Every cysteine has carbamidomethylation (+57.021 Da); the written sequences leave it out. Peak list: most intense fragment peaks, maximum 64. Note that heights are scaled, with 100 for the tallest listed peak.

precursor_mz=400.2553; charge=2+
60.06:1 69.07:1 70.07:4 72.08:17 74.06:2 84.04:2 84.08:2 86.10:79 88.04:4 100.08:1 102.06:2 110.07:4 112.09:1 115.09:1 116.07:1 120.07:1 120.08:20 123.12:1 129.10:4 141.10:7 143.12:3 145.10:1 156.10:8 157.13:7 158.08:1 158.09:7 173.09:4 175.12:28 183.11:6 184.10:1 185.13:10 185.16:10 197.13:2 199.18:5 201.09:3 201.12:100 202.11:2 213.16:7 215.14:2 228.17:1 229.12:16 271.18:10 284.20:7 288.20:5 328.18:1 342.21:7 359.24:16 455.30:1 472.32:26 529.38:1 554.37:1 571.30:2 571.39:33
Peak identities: 175.12 [y1], 288.20 [y2], 359.24 [y3], 472.32 [y4], 571.39 [y5], 229.12 [b2], 328.18 [b3], 158.09 [y1-NH3], 271.18 [y2-NH3], 342.21 [y3-NH3], 455.30 [y4-NH3], 554.37 [y5-NH3], 88.04 [a1], 201.12 [a2], 157.13 [internal-IA-CO], 185.13 [internal-IA], 185.16 [internal-IV-CO], 213.16 [internal-IV], 284.20 [internal-VIA], 72.08 [imm V], 86.10 [imm L/I], 112.09 [imm R-NH3]
Sequences that fit:
#1 DIVIALR (95%)
PTMs: none
Calculated mass: 798.4963 Da
Precursor error: -0.4 ppm
Share of listed intensity explained: 80%
Backbone bonds with an ion: 5 of 6
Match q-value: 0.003
Source protein: Ketol-acid reductoisomerase (NADP(+)) (ilvC, A0A1I7N3V1)

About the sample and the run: Species sampled: Hyphomicrobium sp. MC8b. Recorded for this sample: strain: MC8b; material: cells; medium: mineral minimal medium; time: exponential phase; genome: PRJEB40967. Proteolysis: trypsin. Acquisition instrument: Q Exactive HF.